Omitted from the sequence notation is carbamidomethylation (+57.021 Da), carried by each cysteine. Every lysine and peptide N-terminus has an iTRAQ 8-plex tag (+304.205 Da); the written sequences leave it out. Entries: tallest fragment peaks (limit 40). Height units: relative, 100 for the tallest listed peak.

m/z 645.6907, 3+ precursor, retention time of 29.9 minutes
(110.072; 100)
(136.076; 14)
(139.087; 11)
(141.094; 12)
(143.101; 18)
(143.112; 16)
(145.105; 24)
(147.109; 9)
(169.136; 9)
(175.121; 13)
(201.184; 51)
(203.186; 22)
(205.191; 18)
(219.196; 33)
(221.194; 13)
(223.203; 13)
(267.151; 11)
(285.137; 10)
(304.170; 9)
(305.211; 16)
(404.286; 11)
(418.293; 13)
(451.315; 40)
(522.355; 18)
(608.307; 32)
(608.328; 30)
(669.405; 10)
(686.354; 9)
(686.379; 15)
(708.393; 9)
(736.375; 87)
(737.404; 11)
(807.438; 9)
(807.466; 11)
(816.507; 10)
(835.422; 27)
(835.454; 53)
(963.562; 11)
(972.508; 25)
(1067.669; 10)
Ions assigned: 110.072 (Imm-H) | 736.375 (b4) | 835.454 (b5) | 451.315 (y1) | 608.328 (b3) | 972.508 (b6) | 522.355 (y2) | 305.211 (intact tag) | 963.562 (y5) | 816.507 (y4) | 285.137 (internal HF)
Matches:
  TSDQVHFFFAK (prob. 0.99)
Modified residues: only the fixed ones
Elemental formula: C77[13C]14H135N21[15N]2O23
Backbone bonds with an ion: 7 of 10
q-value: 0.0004
Source protein: Serpin family C member 1 (SERPINC1, A0ABI7WBG2)
Position in protein: 192-202
Precursor neutral mass: 1934.050 Da

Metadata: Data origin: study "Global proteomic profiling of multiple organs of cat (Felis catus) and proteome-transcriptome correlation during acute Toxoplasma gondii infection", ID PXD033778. The sample originates from Felis catus. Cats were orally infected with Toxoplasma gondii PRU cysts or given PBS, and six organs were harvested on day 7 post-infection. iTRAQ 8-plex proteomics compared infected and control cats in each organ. Sample conditions: time: 7 days post-infection. The digesting enzyme was trypsin. Data were collected on TripleTOF 5600.